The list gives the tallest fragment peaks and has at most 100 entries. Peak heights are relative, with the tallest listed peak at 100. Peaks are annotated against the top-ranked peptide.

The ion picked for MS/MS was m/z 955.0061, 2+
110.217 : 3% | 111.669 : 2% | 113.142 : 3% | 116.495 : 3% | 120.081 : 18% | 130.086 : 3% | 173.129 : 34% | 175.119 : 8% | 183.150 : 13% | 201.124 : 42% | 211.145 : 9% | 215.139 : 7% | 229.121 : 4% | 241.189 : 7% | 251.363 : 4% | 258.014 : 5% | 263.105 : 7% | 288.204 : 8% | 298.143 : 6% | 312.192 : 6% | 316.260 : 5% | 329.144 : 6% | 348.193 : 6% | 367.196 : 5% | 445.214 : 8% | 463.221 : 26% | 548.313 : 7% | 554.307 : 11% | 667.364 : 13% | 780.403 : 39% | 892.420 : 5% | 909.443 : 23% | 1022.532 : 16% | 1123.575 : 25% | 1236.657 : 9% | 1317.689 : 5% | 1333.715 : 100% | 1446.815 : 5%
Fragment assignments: 175.119 -> y1 +R, 288.204 -> y2 +L, 554.307 -> y4 +HE, 780.403 -> y6 +PE, 909.443 -> y7 +E, 1022.532 -> y8 +I, 1123.575 -> y9 +T, 1236.657 -> y10 +L, 1333.715 -> y11 +P, 667.364 -> y11++, 1446.815 -> y12 +L, 201.124 -> b2 +SL, 348.193 -> b3 +F, 463.221 -> b4 +D, 892.420 -> y7-NH3, 445.214 -> b4-H2O, 173.129 -> a2, 183.150 -> int LP-CO, 211.145 -> int LP, 215.139 -> int LT, 229.121 -> int DL, 263.105 -> int FD, 312.192 -> int PLT, 120.081 -> Imm-F
Matches:
- SLFDLPLTIEPEHELR: near certain
Chemical formula: C87H137N21O27 | Theoretical neutral mass: 1907.9993 Da | Mass error: -0.9 ppm | Cleavages seen: 12 of 15 | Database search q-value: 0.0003 | Protein's organism: Drosophila melanogaster | Neutral mass: 1907.998 Da | Residues the ladder does not order: S1-L2, P11-E12, H13-E14

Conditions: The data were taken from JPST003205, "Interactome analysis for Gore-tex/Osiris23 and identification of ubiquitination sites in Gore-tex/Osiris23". Sample species: Drosophila melanogaster. Conditions of this sample: strain: Schneider 2 (S2) cells; material: cultured cells; medium: Sf-900II serum-free medium. The sample was digested using trypsin.